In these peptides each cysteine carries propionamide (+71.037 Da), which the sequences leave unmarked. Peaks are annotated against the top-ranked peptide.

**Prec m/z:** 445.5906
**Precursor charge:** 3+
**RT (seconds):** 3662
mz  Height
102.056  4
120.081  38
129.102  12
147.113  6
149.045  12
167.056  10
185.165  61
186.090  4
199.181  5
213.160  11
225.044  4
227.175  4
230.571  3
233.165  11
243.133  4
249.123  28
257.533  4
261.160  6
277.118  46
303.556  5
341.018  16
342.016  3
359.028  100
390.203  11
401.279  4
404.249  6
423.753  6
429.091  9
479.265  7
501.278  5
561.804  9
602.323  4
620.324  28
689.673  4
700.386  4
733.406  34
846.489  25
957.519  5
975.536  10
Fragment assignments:
185.165 a2
277.118 FE internal
120.081 immonium F
733.406 y6
620.324 y5
249.123 FE-CO internal
846.489 y7
129.102 y1-H2O
233.165 IF-CO internal
213.160 b2
390.203 IFE internal
975.536 y8
561.804 y9^2
479.265 y8-H2O^2
423.753 y7^2
261.160 IF internal
147.113 y1
404.249 y3
199.181 II-CO internal
957.519 y8-H2O
243.133 EI internal
227.175 II internal
102.056 immonium E
Peptide: VIFEIISEKEK 0.99
Molecular formula: C62H103N13O19; Matched intensity: 66%; Cleavages seen: 7 of 10; From protein: Epiplakin 1 (EPPK1, A0A3Q1LMV9); Residues the ladder does not order: V1-I2, S7-E8, K9-E10

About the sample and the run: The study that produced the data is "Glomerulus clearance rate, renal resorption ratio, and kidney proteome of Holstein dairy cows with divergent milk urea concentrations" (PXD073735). Origin (species): Bos taurus. Sample details: strain: German Holstein; material: kidney cortex and medulla; medium: total mixed ration, 15% crude protein. The digestion used trypsin. Instrument used: Q Exactive HF.